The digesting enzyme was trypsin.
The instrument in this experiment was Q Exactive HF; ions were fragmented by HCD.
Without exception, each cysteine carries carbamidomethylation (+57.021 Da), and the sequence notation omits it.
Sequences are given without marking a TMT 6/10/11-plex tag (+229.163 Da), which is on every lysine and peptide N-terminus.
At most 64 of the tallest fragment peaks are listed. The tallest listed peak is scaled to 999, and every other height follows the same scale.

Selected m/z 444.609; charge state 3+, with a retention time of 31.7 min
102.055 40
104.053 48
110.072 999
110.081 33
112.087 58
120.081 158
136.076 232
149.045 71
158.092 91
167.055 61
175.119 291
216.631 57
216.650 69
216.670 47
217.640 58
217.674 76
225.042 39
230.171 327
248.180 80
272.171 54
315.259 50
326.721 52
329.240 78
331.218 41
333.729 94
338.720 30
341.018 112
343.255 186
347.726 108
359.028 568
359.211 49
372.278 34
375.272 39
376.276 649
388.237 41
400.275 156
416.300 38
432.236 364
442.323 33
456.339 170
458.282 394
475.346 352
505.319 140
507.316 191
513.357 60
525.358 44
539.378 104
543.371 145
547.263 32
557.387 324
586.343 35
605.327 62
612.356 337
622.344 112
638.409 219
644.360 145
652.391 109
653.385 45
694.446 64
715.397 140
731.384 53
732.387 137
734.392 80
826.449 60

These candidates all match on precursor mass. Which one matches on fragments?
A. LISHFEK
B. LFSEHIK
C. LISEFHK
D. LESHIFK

A = LISHFEK. Series b and y, matched ions: 6 for A, 2 for B, 4 for C and 2 for D.

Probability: 95%
Fragment annotation: 102.055 (imm(E)) | 110.072 (imm(H)) | 120.081 (imm(F)) | 230.171 (whole tag) | 315.259 (a1) | 343.255 (b1) | 376.276 (y1) | 456.339 (b2) | 505.319 (y2) | 525.358 (b3-H2O) | 543.371 (b3) | 652.391 (y3)